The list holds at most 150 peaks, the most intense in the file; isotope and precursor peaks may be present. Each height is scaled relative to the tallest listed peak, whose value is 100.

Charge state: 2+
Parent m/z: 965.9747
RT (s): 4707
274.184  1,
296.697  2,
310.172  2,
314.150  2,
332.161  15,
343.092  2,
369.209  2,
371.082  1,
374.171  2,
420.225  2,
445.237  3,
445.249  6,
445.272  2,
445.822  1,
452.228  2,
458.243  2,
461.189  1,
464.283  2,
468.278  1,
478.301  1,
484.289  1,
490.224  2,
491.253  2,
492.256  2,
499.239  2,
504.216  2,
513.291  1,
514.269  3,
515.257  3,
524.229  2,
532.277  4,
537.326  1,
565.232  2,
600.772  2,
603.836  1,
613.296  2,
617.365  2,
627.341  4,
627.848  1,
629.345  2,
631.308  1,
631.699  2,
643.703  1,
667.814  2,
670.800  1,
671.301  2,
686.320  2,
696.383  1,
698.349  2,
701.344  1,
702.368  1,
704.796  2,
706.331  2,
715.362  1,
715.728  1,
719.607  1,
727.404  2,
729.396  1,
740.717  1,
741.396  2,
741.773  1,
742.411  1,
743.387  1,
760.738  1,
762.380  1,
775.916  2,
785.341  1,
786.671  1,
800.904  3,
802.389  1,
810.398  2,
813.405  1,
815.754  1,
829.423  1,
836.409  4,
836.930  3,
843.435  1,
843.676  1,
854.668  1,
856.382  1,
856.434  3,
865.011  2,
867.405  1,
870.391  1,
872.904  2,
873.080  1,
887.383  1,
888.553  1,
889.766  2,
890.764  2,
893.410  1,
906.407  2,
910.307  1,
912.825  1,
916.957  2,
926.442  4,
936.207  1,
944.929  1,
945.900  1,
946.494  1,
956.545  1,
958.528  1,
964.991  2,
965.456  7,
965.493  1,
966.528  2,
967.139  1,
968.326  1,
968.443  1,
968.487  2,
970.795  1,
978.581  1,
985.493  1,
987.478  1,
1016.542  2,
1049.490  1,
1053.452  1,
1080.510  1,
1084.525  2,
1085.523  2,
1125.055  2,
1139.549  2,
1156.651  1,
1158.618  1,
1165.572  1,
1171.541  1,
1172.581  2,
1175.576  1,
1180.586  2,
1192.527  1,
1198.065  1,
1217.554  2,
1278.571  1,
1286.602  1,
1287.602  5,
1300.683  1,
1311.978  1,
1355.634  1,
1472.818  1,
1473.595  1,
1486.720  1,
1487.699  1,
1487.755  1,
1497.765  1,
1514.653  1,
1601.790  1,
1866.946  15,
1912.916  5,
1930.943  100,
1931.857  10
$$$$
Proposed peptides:
1. M[Oxidation]IALSIDSVEDHLAWSK | good, 90%
Mods: oxidation on M1
Mass error: -8.2 ppm
Backbone bonds with an ion: 10 of 16
Peak labels: {"314.150": "b3-H2O", "332.161": "b3", "420.225": "y3", "445.249": "b4", "468.278": "b5-CH4SO", "491.253": "y4", "514.269": "b5-H2O", "532.277": "b5", "627.341": "b6-H2O", "741.396": "y6", "829.423": "b8-H2O", "856.434": "y7", "946.494": "b9", "968.443": "y8-NH3", "985.493": "y8", "1084.525": "y9", "1085.523": "y9 isotope", "1286.602": "y11", "1486.720": "y13", "1930.943": "precursor"}

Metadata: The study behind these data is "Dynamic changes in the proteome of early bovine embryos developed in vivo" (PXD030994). The sample was obtained from Bos taurus. Embryo pools lysed, reduced, alkylated and Trypsin/LysC digested with PreOmics iST kit; one embryo-equivalent (~300 ng) on Aurora C18 nanoLC column, 120 min gradient, timsTOF Pro DDA-PASEF; spectral counting quantification. Protease: trypsin. Data acquired on timsTOF Pro.